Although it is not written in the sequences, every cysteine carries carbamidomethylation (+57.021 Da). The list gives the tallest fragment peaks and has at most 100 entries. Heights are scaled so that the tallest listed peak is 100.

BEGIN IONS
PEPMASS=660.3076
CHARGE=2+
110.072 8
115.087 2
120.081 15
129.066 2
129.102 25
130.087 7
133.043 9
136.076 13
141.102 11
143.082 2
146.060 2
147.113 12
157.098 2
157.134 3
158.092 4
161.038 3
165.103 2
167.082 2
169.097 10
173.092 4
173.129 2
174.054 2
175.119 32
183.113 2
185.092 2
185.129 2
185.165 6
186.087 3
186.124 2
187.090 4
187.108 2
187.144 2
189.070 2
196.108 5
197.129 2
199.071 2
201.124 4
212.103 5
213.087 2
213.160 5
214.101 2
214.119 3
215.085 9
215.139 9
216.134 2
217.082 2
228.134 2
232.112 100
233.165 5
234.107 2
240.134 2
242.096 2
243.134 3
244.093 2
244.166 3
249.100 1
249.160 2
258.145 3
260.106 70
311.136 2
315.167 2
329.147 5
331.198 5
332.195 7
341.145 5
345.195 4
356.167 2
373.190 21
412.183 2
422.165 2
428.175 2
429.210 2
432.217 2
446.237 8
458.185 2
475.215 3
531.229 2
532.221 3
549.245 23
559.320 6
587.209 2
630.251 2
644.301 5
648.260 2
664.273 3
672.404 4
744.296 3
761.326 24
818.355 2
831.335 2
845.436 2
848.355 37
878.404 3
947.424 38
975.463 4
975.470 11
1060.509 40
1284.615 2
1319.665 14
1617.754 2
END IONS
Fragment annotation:
ion	m/z
y1 +R	175.119
y4 +QMD	549.245
y5 +D	664.273
y6 +P	761.326
y7 +S	848.355
y8 +V	947.424
y9 +I	1060.509
b2 +CV	260.106
b3 +I	373.190
y1-NH3	158.092
y4-H2O	531.229
y4-NH3	532.221
y6-NH3	744.296
y7-NH3	831.335
b2-H2O	242.096
a1	133.043
a2	232.112
a3	345.195
int(SP-CO)	157.098
int(SP-H2O)	167.082
int(VS-H2O)	169.097
int(SP)	185.092
int(VI-CO)	185.165
int(VS)	187.108
int(PD)	213.087
int(VI)	213.160
int(DQ)	244.093
int(PDQ)	341.145
int(SPDQ)	428.175
int(PDQMD)	587.209
Proposed peptide: CVIVSPDQMDR
Estimated probability: 99%
Mods: only the fixed ones; Formula: C53H90N16O19S2; Monoisotopic mass: 1318.6010 Da; Error: -0.2 ppm; Share of listed intensity explained: 60%; Cleavages seen: 7 of 10

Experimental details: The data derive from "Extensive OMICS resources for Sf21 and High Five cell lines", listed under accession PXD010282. The study covers Spodoptera frugiperda and Trichoplusia ni. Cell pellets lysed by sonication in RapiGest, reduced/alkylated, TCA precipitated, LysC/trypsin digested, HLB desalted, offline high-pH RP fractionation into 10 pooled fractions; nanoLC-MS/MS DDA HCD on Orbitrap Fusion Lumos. Digestion enzyme: trypsin. Charge deconvolution was applied to those fragments whose charge was readable.